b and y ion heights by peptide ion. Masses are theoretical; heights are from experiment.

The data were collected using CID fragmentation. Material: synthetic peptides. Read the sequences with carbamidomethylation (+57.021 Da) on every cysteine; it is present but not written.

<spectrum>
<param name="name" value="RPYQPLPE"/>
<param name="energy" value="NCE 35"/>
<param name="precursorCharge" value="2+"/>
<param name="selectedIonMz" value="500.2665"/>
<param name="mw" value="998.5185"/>
<peak_mz>245.11 254.16 321.67 378.21 417.22 426.74 455.25 545.28 746.37 755.42</peak_mz>
<RelativeIntensity>81 3 3 3 1 7 10 6 2 100</RelativeIntensity>
<ion>"y2" "b2" "b5^2+" "b6^2+" "b3" "b7^2+" "y4" "b4" "y6" "b6"</ion>
</spectrum>

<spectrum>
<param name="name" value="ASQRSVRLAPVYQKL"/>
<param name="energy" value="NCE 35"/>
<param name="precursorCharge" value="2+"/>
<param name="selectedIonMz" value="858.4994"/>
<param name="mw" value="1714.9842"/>
<peak_mz>260.20 443.24 551.32 583.34 629.34 637.39 650.39 664.88 715.44 728.90 747.44 779.46 785.44 792.95 818.48 822.98 898.52 931.56 969.56 1087.66 1186.73 1273.76</peak_mz>
<RelativeIntensity>1 2 2 2 2 1 2 5 5 6 7 3 5 100 5 3 1 2 3 1 2 7</RelativeIntensity>
<ion>"y2" "b4" "y4" "b11^2+" "b6" "y11^2+" "y5" "b12^2+" "y12^2+" "b13^2+" "y6" "y13^2+" "b7" "b14^2+" "y7" "y14^2+" "b8" "y8" "b9" "y9" "y10" "y11"</ion>
</spectrum>

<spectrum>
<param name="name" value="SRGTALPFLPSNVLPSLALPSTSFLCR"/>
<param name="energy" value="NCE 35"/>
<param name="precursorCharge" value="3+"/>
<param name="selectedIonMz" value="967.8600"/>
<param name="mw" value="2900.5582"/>
<peak_mz>335.15 402.21 415.73 448.23 472.27 473.25 484.24 520.80 540.78 576.30 586.33 595.30 621.34 632.84 670.87 682.33 683.38 724.88 727.41 781.42 783.38 819.45 830.45 830.96 870.41 876.00 887.98 911.51 931.50 943.54 980.02 1016.58 1036.56 1040.59 1060.10 1080.55 1110.62 1127.62 1151.59 1154.14 1158.62 1215.17 1227.67 1241.66 1250.69 1264.67 1284.22 1329.72 1340.73 1351.70 1364.23 1407.77 1448.76 1453.82 1550.87 1561.84 1637.90 1822.02 1935.11</peak_mz>
<RelativeIntensity>2 1 1 5 2 1 10 3 2 1 10 6 4 2 32 8 3 35 39 13 8 15 6 5 12 17 5 100 12 23 2 9 4 3 6 40 7 6 35 6 17 5 6 2 5 8 9 5 5 3 4 2 42 23 1 3 1 1 4</RelativeIntensity>
<ion>"y2" "b4" "b8^2+" "y3" "b9^2+" "b5" "y8^2+" "b10^2+" "y9^2+" "y10^2+" "b6" "y4" "b12^2+" "y11^2+" "b13^2+" "y5" "b7" "y13^2+" "b14^2+" "y14^2+" "y6" "b16^2+" "b8" "y15^2+" "y7" "b17^2+" "y16^2+" "b18^2+" "y17^2+" "b9" "y18^2+" "b20^2+" "y19^2+" "b10" "b21^2+" "y9" "b22^2+" "b11" "y10" "b23^2+" "y21^2+" "y22^2+" "b24^2+" "b12" "y23^2+" "y11" "b25^2+" "y25^2+" "b13" "y12" "b26^2+" "y26^2+" "y13" "b14" "b15" "y14" "b16" "b18" "b19"</ion>
</spectrum>

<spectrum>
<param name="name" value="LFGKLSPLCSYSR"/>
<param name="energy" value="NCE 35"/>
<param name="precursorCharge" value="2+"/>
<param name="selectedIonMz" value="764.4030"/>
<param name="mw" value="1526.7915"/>
<peak_mz>261.16 262.15 318.18 372.23 425.21 428.77 446.28 485.23 508.78 512.25 541.77 552.30 559.36 605.82 633.83 634.33 646.39 672.28 677.35 707.86 743.45 785.36 856.53 882.41 969.45 1016.56 1082.53 1103.59 1210.62 1266.66 1267.65 1353.69</peak_mz>
<RelativeIntensity>4 1 2 1 3 1 11 2 2 5 20 2 32 8 24 44 23 8 3 18 12 2 2 65 100 3 57 2 1 2 6 2</RelativeIntensity>
<ion>"b2" "y2" "b3" "b7^2+" "y3" "b8^2+" "b4" "y8^2+" "b9^2+" "y4" "y9^2+" "b10^2+" "b5" "y10^2+" "b11^2+" "y11^2+" "b6" "y5" "b12^2+" "y12^2+" "b7" "y6" "b8" "y7" "y8" "b9" "y9" "b10" "y10" "b11" "y11" "b12"</ion>
</spectrum>

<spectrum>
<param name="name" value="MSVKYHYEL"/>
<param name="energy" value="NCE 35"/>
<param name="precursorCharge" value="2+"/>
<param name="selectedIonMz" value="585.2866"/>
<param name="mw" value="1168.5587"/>
<peak_mz>219.08 261.14 318.15 373.69 424.21 446.24 455.22 476.25 519.74 561.27 609.31 724.33 746.37 852.43 909.43 951.49 1038.53</peak_mz>
<RelativeIntensity>3 2 1 2 5 3 7 9 100 5 3 8 21 9 17 6 7</RelativeIntensity>
<ion>"b2" "y2" "b3" "b6^2+" "y3" "b4" "b7^2+" "y7^2+" "b8^2+" "y4" "b5" "y5" "b6" "y6" "b7" "y7" "y8"</ion>
</spectrum>

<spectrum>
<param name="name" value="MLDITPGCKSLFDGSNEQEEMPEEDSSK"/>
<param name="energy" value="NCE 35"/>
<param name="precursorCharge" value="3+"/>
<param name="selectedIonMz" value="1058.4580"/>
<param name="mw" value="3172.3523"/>
<peak_mz>321.18 360.16 436.20 461.69 473.24 565.25 574.29 671.34 694.29 719.29 739.85 768.37 776.31 791.34 848.34 868.90 888.40 905.85 922.38 933.42 979.38 997.45 1016.49 1035.93 1051.42 1079.44 1103.52 1126.50 1143.49 1180.47 1192.02 1216.61 1223.50 1252.02 1300.54 1305.06 1308.53 1351.07 1363.67 1369.59 1407.61 1427.10 1437.57 1465.12 1470.61 1478.70 1521.66 1535.72 1551.61 1622.76 1638.64 1695.67 1810.69 1865.84</peak_mz>
<RelativeIntensity>1 6 4 4 3 5 12 2 3 1 3 3 3 97 4 2 4 11 34 9 10 14 6 10 3 1 6 22 5 16 42 4 2 3 100 3 10 39 5 7 8 2 4 3 2 7 2 2 3 2 1 4 4 1</RelativeIntensity>
<ion>"y3" "b3" "y4" "y8^2+" "b4" "y5" "b5" "b6" "y6" "y12^2+" "b13^2+" "b14^2+" "y13^2+" "y7" "y15^2+" "b16^2+" "b8" "y16^2+" "y8" "b17^2+" "y17^2+" "b18^2+" "b9" "y18^2+" "y9" "y19^2+" "b10" "b20^2+" "y20^2+" "y10" "b21^2+" "b11" "y21^2+" "y22^2+" "y23^2+" "b23^2+" "y11" "y24^2+" "b12" "b24^2+" "y25^2+" "b25^2+" "y12" "y26^2+" "b26^2+" "b13" "y27^2+" "b14" "y13" "b15" "y14" "y15" "y16" "b17"</ion>
</spectrum>

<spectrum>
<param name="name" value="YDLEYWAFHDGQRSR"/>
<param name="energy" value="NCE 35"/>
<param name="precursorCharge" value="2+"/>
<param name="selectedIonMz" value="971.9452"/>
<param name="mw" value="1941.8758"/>
<peak_mz>521.22 537.27 603.33 630.31 684.29 711.84 718.36 776.36 832.90 855.42 870.37 890.41 941.40 1088.47 1225.53 1340.56 1551.71 1681.74 1768.77</peak_mz>
<RelativeIntensity>2 1 45 3 2 17 2 3 100 1 2 1 12 3 6 52 3 2 1</RelativeIntensity>
<ion>"b4" "y9^2+" "y5" "y10^2+" "b5" "y11^2+" "y6" "y12^2+" "y13^2+" "y7" "b6" "y14^2+" "b7" "b8" "b9" "b10" "y12" "b13" "b14"</ion>
</spectrum>

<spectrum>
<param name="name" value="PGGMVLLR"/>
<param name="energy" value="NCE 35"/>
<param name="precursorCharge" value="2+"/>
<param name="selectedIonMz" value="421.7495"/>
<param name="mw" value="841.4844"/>
<peak_mz>155.08 175.12 212.10 288.20 316.20 343.14 401.29 442.21 500.36 555.30 631.40 668.38 688.42 745.44</peak_mz>
<RelativeIntensity>18 11 19 14 3 30 45 18 64 11 12 6 63 100</RelativeIntensity>
<ion>"b2" "y1" "b3" "y2" "y5^2+" "b4" "y3" "b5" "y4" "b6" "y5" "b7" "y6" "y7"</ion>
</spectrum>

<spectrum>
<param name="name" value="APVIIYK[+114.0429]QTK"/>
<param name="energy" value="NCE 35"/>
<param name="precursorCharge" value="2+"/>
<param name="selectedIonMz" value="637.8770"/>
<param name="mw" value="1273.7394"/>
<peak_mz>248.16 268.17 376.22 381.25 391.21 447.76 494.33 504.30 514.30 553.83 564.82 602.36 618.36 657.40 781.42 894.50 899.53 1007.59 1027.59 1106.66 1128.64</peak_mz>
<RelativeIntensity>4 21 10 39 2 3 31 5 14 13 2 35 32 15 100 87 15 53 9 13 9</RelativeIntensity>
<ion>"y2" "b3" "y3" "b4" "y5^2+" "y6^2+" "b5" "y7^2+" "b8^2+" "y8^2+" "b9^2+" "y9^2+" "y4" "b6" "y5" "y6" "b7" "y7" "b8" "y8" "b9"</ion>
</spectrum>

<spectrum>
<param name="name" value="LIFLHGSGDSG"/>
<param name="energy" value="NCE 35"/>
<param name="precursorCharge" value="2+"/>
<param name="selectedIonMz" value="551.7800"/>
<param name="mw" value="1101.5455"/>
<peak_mz>163.07 227.18 374.24 413.23 422.15 438.70 470.75 479.17 487.33 495.24 514.26 616.23 624.39 681.41 729.32 768.44 825.46 876.38 940.49 989.47</peak_mz>
<RelativeIntensity>3 25 8 4 2 16 5 11 5 3 26 10 6 2 12 8 5 100 18 2</RelativeIntensity>
<ion>"y2" "b2" "b3" "b8^2+" "y5" "y9^2+" "b9^2+" "y6" "b4" "y10^2+" "b10^2+" "y7" "b5" "b6" "y8" "b7" "b8" "y9" "b9" "y10"</ion>
</spectrum>

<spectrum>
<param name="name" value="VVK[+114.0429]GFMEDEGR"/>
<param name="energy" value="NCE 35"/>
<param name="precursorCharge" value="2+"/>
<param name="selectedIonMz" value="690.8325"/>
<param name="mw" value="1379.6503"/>
<peak_mz>232.14 361.18 441.28 442.18 476.21 498.30 575.27 591.76 605.25 641.30 645.37 736.29 776.41 883.36 905.45 940.38 1020.48 1149.52 1182.52</peak_mz>
<RelativeIntensity>3 8 27 4 7 3 3 100 8 13 7 16 4 8 3 64 5 3 8</RelativeIntensity>
<ion>"y2" "y3" "b3" "y7^2+" "y4" "b4" "b9^2+" "y9^2+" "y5" "y10^2+" "b5" "y6" "b6" "y7" "b7" "y8" "b8" "b9" "y9"</ion>
</spectrum>

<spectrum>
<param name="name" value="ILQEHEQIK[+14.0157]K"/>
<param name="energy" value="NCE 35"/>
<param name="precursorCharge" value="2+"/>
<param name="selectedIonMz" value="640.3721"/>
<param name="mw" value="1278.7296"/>
<peak_mz>227.18 289.22 355.23 398.74 402.31 439.72 463.26 484.28 527.29 530.37 567.32 583.83 621.34 659.41 750.38 796.47 878.44 925.51 991.52 1053.57 1133.63 1166.65</peak_mz>
<RelativeIntensity>12 16 15 11 12 2 10 14 57 31 17 88 24 31 35 92 38 66 100 35 16 3</RelativeIntensity>
<ion>"b2" "y2" "b3" "y6^2+" "y3" "b7^2+" "y7^2+" "b4" "y8^2+" "y4" "b9^2+" "y9^2+" "b5" "y5" "b6" "y6" "b7" "y7" "b8" "y8" "b9" "y9"</ion>
</spectrum>